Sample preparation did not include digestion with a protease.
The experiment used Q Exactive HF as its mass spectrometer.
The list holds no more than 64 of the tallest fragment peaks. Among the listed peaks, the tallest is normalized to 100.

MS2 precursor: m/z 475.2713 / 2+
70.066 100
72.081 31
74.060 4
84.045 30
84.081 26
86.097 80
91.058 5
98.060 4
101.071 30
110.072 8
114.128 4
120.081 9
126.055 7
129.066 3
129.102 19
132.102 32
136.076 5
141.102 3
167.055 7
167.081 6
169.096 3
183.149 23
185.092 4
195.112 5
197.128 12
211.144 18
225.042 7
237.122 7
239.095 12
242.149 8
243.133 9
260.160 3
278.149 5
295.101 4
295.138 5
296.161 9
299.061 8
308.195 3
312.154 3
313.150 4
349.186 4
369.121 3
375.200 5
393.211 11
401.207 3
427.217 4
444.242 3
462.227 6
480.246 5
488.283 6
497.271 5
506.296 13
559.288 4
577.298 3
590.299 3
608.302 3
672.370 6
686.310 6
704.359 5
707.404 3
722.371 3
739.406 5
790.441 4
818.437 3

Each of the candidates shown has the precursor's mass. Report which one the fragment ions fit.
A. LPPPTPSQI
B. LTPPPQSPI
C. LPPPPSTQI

Option A.

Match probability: 98%
Labelled peaks: 70.066: imm(P); 74.060: imm(T); 84.045: imm(Q-17); 86.097: imm(L/I); 101.071: imm(Q); 132.102: y1; 167.081: internal PS-18; 183.149: a2; 185.092: internal PS; 195.112: internal PP; 211.144: b2; 242.149: y2-18; 243.133: y2-17; 260.160: y2; 278.149: internal PPT-18; 295.138: internal PSQ-18; 296.161: internal PPT; 308.195: b3; 313.150: internal PSQ; 393.211: internal PPPT; 427.217: y4-17; 444.242: y4; 480.246: internal PPTPS; 488.283: b5-18; 506.296: b5; 577.298: internal PPPTPS; 608.302: internal PPTPSQ; 672.370: b7-18; 722.371: y7-17; 739.406: y7; 790.441: a8; 818.437: b8